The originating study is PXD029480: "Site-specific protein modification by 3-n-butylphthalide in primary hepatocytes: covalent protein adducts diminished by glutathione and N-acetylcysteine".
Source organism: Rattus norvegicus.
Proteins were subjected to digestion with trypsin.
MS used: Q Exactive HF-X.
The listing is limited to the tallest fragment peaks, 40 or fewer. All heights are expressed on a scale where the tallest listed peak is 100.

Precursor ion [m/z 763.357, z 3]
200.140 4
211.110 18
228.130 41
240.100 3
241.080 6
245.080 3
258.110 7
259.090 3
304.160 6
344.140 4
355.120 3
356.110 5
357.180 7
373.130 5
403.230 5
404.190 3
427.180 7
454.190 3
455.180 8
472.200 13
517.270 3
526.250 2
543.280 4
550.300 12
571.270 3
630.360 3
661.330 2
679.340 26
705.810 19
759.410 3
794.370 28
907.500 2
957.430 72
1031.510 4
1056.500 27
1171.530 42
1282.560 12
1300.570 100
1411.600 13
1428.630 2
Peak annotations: 404.190 = y3 | 517.270 = y4 | 630.360 = y5 | 759.410 = y6 | 1031.510 = y9 | 1411.600 = b12-NH3 | 1428.630 = b12
Possible sequences:
- QLEEELEEEQGNTELINDR (75%)
- QELEELEEEQGNTELINDR (10%)
Precursor neutral mass: 2287.049 Da